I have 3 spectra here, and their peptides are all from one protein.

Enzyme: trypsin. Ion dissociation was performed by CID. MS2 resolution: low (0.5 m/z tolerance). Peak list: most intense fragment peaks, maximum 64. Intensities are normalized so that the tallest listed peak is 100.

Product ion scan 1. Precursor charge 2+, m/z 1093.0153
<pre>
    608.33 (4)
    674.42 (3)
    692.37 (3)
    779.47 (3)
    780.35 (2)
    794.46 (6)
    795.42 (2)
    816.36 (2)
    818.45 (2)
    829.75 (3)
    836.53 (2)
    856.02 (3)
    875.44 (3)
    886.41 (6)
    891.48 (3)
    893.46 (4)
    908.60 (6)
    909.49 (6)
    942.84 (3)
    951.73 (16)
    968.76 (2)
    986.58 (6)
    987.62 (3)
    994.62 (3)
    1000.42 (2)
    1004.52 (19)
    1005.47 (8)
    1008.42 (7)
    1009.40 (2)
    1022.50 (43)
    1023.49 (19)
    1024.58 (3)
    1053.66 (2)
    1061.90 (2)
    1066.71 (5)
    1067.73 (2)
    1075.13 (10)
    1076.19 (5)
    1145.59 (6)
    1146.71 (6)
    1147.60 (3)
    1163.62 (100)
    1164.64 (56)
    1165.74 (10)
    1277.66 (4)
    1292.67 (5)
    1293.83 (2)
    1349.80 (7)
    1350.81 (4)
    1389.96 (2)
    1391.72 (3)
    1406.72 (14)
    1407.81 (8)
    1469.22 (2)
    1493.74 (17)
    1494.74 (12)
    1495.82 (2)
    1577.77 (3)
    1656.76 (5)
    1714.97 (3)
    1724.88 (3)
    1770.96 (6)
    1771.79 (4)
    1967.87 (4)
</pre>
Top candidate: GLIMGGYSGGEPGTNGEFSGVAK
Confidence in the match: 99%
Runners-up: -
Fragment matches:
<pre>
    608.33 (4) y6
    674.42 (3) b7-H2O
    692.37 (3) b7
    779.47 (3) b8
    780.35 (2) ?
    794.46 (6) y8
    795.42 (2) y8 M+1
    816.36 (2) ?
    818.45 (2) b9-H2O
    829.75 (3) ?
    836.53 (2) b9
    856.02 (3) ?
    875.44 (3) b10-H2O
    886.41 (6) ?
    891.48 (3) y9-NH3
    893.46 (4) b10
    908.60 (6) y9
    909.49 (6) ?
    942.84 (3) ?
    951.73 (16) y20++
    968.76 (2) ?
    986.58 (6) ?
    987.62 (3) ?
    994.62 (3) ?
    1000.42 (2) ?
    1004.52 (19) b11-H2O
    1005.47 (8) b11-H2O M+1
    1008.42 (7) ?
    1009.40 (2) ?
    1022.50 (43) b11
    1023.49 (19) b11 M+1
    1024.58 (3) ?
    1053.66 (2) ?
    1061.90 (2) ?
    1066.71 (5) y11
    1067.73 (2) y11 M+1
    1075.13 (10) ?
    1076.19 (5) ?
    1145.59 (6) y12-H2O
    1146.71 (6) ?
    1147.60 (3) ?
    1163.62 (100) y12
    1164.64 (56) y12 M+1
    1165.74 (10) ?
    1277.66 (4) b14
    1292.67 (5) y13
    1293.83 (2) y13 M+1
    1349.80 (7) y14
    1350.81 (4) y14 M+1
    1389.96 (2) ?
    1391.72 (3) b15
    1406.72 (14) y15
    1407.81 (8) y15 M+1
    1469.22 (2) ?
    1493.74 (17) y16
    1494.74 (12) y16 M+1
    1495.82 (2) ?
    1577.77 (3) b17
    1656.76 (5) y17
    1714.97 (3) ?
    1724.88 (3) b18
    1770.96 (6) y19
    1771.79 (4) y19 M+1
    1967.87 (4) b21
</pre>

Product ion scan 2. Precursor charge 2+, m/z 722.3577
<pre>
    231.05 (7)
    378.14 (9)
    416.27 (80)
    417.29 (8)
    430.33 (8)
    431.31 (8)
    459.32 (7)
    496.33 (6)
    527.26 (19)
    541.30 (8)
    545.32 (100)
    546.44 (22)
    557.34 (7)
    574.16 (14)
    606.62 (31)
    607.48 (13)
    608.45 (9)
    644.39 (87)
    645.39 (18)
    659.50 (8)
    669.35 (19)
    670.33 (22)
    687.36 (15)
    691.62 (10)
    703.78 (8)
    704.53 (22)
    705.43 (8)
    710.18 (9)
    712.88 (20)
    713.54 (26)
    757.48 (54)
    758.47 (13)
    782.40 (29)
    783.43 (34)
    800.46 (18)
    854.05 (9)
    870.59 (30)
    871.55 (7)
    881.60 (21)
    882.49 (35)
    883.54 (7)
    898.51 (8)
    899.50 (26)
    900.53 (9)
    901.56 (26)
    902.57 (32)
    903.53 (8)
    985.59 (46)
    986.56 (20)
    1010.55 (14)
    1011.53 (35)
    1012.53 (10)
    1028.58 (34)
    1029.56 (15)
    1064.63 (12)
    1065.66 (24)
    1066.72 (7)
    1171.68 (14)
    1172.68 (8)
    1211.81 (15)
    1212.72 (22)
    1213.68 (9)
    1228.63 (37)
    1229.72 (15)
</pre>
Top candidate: NTGWDLIVEPGDK
Confidence in the match: 99%
Runners-up: -
Fragment matches:
<pre>
    231.05 (7) ?
    378.14 (9) ?
    416.27 (80) y4
    417.29 (8) y4 M+1
    430.33 (8) ?
    431.31 (8) a4
    459.32 (7) b4
    496.33 (6) ?
    527.26 (19) y5-H2O
    541.30 (8) ?
    545.32 (100) y5
    546.44 (22) y5 M+1
    557.34 (7) b5-NH3
    574.16 (14) b5
    606.62 (31) ?
    607.48 (13) ?
    608.45 (9) ?
    644.39 (87) y6
    645.39 (18) y6 M+1
    659.50 (8) a6
    669.35 (19) b6-H2O
    670.33 (22) b6-NH3
    687.36 (15) b6
    691.62 (10) ?
    703.78 (8) ?
    704.53 (22) ?
    705.43 (8) ?
    710.18 (9) ?
    712.88 (20) ?
    713.54 (26) p-H2O++
    757.48 (54) y7
    758.47 (13) y7 M+1
    782.40 (29) b7-H2O
    783.43 (34) b7-NH3
    800.46 (18) b7
    854.05 (9) ?
    870.59 (30) y8
    871.55 (7) ?
    881.60 (21) b8-H2O
    882.49 (35) b8-NH3
    883.54 (7) b8-NH3 M+1
    898.51 (8) ?
    899.50 (26) b8
    900.53 (9) b8 M+1
    901.56 (26) ?
    902.57 (32) ?
    903.53 (8) ?
    985.59 (46) y9
    986.56 (20) y9 M+1
    1010.55 (14) b9-H2O
    1011.53 (35) b9-NH3
    1012.53 (10) b9-NH3 M+1
    1028.58 (34) b9
    1029.56 (15) b9 M+1
    1064.63 (12) ?
    1065.66 (24) ?
    1066.72 (7) ?
    1171.68 (14) y10
    1172.68 (8) y10 M+1
    1211.81 (15) ?
    1212.72 (22) ?
    1213.68 (9) ?
    1228.63 (37) y11
    1229.72 (15) y11 M+1
</pre>

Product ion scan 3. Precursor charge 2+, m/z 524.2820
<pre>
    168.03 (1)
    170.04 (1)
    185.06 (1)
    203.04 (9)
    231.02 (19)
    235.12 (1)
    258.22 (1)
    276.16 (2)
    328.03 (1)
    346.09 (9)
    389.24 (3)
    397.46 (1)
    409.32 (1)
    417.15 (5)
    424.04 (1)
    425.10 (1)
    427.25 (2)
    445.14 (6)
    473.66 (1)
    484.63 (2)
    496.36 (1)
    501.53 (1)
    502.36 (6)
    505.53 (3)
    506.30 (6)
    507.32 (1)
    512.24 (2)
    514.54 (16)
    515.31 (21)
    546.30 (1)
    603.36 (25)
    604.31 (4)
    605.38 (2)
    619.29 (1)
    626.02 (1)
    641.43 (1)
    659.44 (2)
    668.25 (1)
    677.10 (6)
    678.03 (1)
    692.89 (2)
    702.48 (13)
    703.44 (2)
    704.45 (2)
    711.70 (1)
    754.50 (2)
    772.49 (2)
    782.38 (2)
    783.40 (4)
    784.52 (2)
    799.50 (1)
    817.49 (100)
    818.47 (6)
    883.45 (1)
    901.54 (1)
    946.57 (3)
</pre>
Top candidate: TEDVTLIEK
Confidence in the match: 99%
Runners-up: -
Fragment matches:
<pre>
    168.03 (1) ?
    170.04 (1) ?
    185.06 (1) ?
    203.04 (9) a2
    231.02 (19) b2
    235.12 (1) ?
    258.22 (1) ?
    276.16 (2) y2
    328.03 (1) ?
    346.09 (9) b3
    389.24 (3) y3
    397.46 (1) ?
    409.32 (1) ?
    417.15 (5) a4
    424.04 (1) ?
    425.10 (1) ?
    427.25 (2) ?
    445.14 (6) b4
    473.66 (1) ?
    484.63 (2) ?
    496.36 (1) ?
    501.53 (1) ?
    502.36 (6) y4
    505.53 (3) ?
    506.30 (6) ?
    507.32 (1) ?
    512.24 (2) ?
    514.54 (16) ?
    515.31 (21) p-H2O++
    546.30 (1) ?
    603.36 (25) y5
    604.31 (4) y5 M+1
    605.38 (2) ?
    619.29 (1) ?
    626.02 (1) ?
    641.43 (1) ?
    659.44 (2) ?
    668.25 (1) ?
    677.10 (6) ?
    678.03 (1) ?
    692.89 (2) ?
    702.48 (13) y6
    703.44 (2) y6 M+1
    704.45 (2) ?
    711.70 (1) ?
    754.50 (2) b7-H2O
    772.49 (2) b7
    782.38 (2) ?
    783.40 (4) ?
    784.52 (2) ?
    799.50 (1) ?
    817.49 (100) y7
    818.47 (6) y7 M+1
    883.45 (1) ?
    901.54 (1) ?
    946.57 (3) y8
</pre>

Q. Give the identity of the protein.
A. PmbA protein (SAMN02745229_01035, A0A1M5WJE8, Butyrivibrio fibrisolvens).

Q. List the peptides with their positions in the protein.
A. TEDVTLIEK (297-305), NTGWDLIVEPGDK (328-340), GLIMGGYSGGEPGTNGEFSGVAK (352-374).

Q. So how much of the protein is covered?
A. Together they cover 45 out of 432 residues (10%).